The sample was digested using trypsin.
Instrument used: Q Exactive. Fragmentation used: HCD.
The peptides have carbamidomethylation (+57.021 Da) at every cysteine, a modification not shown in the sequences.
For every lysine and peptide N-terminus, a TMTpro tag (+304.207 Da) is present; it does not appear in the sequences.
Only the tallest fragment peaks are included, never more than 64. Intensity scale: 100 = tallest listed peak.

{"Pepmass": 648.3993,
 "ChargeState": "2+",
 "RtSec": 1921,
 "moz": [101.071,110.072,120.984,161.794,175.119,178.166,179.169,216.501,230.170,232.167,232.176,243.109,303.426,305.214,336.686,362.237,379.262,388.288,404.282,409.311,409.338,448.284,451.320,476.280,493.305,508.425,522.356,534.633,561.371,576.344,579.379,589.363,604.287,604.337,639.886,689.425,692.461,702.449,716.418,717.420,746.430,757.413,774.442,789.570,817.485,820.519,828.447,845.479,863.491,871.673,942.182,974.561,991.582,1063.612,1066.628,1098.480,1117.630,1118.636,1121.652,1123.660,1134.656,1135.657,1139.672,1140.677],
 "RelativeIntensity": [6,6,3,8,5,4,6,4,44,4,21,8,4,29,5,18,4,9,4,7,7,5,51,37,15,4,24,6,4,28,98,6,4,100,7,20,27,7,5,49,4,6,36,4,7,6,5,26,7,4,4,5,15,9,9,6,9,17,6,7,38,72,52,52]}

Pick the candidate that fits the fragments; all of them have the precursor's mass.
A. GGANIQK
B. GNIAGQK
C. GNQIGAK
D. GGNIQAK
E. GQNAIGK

Option: C; peptide: GNQIGAK. Matched b and y ions per candidate: 7 for A, 8 for B, 11 for C, 5 for D and 5 for E.

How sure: 99%
Fragment annotation: 101.071 (immonium Q), 243.109 (int(NQ)), 305.214 (cleaved tag), 362.237 (b1), 448.284 (a2), 451.320 (y1), 476.280 (b2), 522.356 (y2), 561.371 (y3-H2O), 576.344 (a3), 579.379 (y3), 604.337 (b3), 639.886 (prec-NH3^2), 689.425 (a4), 692.461 (y4), 717.420 (b4), 757.413 (b5-NH3), 774.442 (b5), 817.485 (a6), 820.519 (y5), 828.447 (b6-NH3), 845.479 (b6)